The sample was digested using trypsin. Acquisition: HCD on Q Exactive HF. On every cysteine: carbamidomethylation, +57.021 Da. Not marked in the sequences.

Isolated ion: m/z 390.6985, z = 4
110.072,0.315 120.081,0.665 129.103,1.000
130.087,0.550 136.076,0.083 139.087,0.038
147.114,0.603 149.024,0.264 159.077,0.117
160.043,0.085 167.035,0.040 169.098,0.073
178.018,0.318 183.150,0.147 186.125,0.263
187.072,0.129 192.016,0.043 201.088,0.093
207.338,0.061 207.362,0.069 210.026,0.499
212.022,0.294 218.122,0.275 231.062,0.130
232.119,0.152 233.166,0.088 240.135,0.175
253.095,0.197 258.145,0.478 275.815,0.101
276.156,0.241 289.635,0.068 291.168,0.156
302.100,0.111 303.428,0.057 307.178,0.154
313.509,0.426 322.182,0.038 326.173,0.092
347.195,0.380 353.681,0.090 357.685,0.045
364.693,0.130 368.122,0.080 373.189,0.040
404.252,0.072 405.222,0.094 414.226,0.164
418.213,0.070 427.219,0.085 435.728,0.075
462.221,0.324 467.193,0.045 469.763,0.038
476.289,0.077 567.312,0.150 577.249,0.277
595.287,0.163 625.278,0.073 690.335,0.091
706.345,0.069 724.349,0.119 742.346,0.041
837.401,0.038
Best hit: KVDHDKFLDDAEK
Match confidence: confident
Other possibilities: none close
PTMs: none | Elemental formula: C68H106N18O24 | Theoretical neutral mass: 1558.7627 Da | Precursor mass error: +1.4 ppm | Backbone bonds with an ion: 8 of 12 | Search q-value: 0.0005 | Order not shown by the fragments: K1-D5
Fragment annotation:
- Imm-H, 110.07
- Imm-F, 120.08
- y1-H2O, 129.10
- y1-NH3, 130.09
- y1, 147.11
- int DA-CO, 159.08
- int DA, 187.07
- int AE, 201.09
- int DD, 231.06
- b4-NH3^2+, 232.12
- int DH, 253.10
- y2-H2O, 258.15
- y2, 276.16
- b5-NH3^2+, 289.64
- int DDA, 302.10
- b3-NH3, 326.17
- y3, 347.20
- b6-NH3^2+, 353.68
- int DHD, 368.12
- b7-NH3^2+, 427.22
- b7^2+, 435.73
- y4, 462.22
- int VDHD, 467.19
- y5, 577.25
- b5, 595.29
- y6, 690.34
- y7, 837.40